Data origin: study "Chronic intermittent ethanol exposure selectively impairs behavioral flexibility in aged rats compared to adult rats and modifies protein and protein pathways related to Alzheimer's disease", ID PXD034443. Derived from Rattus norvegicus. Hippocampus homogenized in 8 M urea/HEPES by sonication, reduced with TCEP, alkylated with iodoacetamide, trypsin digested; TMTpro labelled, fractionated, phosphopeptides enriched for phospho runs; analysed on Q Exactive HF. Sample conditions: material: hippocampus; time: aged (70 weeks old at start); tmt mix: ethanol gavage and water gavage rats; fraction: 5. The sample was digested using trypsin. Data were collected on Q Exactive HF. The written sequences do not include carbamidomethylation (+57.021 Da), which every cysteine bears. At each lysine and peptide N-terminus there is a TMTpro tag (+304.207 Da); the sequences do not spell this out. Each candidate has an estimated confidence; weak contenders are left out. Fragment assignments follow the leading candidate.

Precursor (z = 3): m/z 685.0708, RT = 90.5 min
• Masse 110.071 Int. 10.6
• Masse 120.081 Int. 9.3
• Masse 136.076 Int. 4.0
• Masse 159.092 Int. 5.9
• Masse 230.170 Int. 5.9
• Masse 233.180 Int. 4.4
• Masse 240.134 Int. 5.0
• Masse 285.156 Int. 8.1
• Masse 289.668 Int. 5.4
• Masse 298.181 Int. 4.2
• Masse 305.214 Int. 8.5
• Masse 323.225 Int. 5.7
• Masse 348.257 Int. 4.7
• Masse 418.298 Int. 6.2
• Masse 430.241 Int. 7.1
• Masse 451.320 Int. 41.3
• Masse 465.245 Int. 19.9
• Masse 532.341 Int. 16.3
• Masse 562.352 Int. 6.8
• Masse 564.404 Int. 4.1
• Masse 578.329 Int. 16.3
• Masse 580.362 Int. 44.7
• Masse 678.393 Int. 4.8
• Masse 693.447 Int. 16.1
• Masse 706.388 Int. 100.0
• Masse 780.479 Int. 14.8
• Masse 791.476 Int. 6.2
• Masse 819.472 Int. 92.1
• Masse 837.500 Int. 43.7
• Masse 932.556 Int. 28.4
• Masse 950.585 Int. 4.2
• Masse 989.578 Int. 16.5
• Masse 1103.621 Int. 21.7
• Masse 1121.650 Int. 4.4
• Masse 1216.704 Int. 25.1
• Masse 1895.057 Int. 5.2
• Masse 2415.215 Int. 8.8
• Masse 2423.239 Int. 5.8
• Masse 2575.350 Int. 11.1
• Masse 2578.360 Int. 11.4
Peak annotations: y1 at 451.320; y2 at 580.362; y3 at 693.447; y4 at 780.479; y5 at 837.500; y6 at 950.585; y8 at 1121.650; b1 at 465.245; b2 at 578.329; b3 at 706.388; b4 at 819.472; b5 at 932.556; b6 at 989.578; b7 at 1103.621; b8 at 1216.704; y2-18 at 562.352; a3 at 678.393; a4 at 791.476; internal-LGN at 285.156; intact tag at 305.214
Ranked matches:
1. CLQLLGNLGSLEK 0.99
Calculated mass: 2052.1898 Da; Bonds covered: 12 of 12; Stretches of unproven order: none